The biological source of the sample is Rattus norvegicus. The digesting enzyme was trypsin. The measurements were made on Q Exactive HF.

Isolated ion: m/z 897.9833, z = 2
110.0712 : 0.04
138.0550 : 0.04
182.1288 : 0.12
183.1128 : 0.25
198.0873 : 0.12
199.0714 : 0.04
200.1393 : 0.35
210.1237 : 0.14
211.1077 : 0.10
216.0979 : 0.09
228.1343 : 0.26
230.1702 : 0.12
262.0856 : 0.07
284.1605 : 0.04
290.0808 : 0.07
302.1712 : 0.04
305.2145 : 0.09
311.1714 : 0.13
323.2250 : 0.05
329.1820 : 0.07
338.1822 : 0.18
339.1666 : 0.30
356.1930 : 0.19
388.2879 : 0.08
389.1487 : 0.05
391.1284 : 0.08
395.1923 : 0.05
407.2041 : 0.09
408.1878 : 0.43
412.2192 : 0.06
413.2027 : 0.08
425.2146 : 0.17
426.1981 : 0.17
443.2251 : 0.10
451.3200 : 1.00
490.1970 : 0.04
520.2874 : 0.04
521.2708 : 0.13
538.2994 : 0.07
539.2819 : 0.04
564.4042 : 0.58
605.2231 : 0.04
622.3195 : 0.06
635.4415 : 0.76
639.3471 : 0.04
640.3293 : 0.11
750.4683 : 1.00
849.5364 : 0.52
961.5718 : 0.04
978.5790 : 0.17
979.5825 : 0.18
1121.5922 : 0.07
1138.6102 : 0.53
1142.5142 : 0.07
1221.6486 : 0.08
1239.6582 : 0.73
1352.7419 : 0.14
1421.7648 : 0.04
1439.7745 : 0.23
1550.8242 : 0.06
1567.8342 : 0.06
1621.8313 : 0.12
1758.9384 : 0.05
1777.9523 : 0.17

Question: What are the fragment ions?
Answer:
198.0873	QS-H2O internal
200.1393	a_2
210.1237	b_2-H2O
211.1077	b_2-NH3
216.0979	QS internal
228.1343	b_2
262.0856	TC(cam) internal
284.1605	SLT-H2O internal
290.0808	C(cam)E internal
302.1712	SLT internal
305.2145	whole tag
311.1714	QSL-H2O internal
329.1820	QSL internal
338.1822	b_3-H2O
339.1666	b_3-NH3
356.1930	b_3
389.1487	C(cam)EV internal
391.1284	TC(cam)E internal
425.2146	b_4-H2O
426.1981	b_4-NH3
443.2251	b_4
451.3200	y_1
490.1970	TC(cam)EV internal
538.2994	b_5-H2O
539.2819	b_5-NH3
564.4042	y_2
635.4415	y_3
639.3471	b_6-H2O
640.3293	b_6-NH3
750.4683	y_4
849.5364	y_5
978.5790	y_6
979.5825	y_6 13C
1121.5922	y_7-NH3
1138.6102	y_7
1142.5142	b_10-H2O
1221.6486	y_8-H2O
1239.6582	y_8
1352.7419	y_9
1421.7648	y_10-H2O
1439.7745	y_10
1567.8342	y_11

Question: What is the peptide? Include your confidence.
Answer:
* QVQSLTC(cam)EVDALK(tmtpro) (confidence 99%)

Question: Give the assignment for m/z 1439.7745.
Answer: m/z 1439.7745 is identified as y_10, representing the last 10 residues (SLTCEVDALK), charge 1+.

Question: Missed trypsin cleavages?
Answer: Count: 0.

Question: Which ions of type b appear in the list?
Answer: b2, b3 and b4.

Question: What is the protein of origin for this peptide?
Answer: Vimentin (Vim, P31000), residues 322 to 334.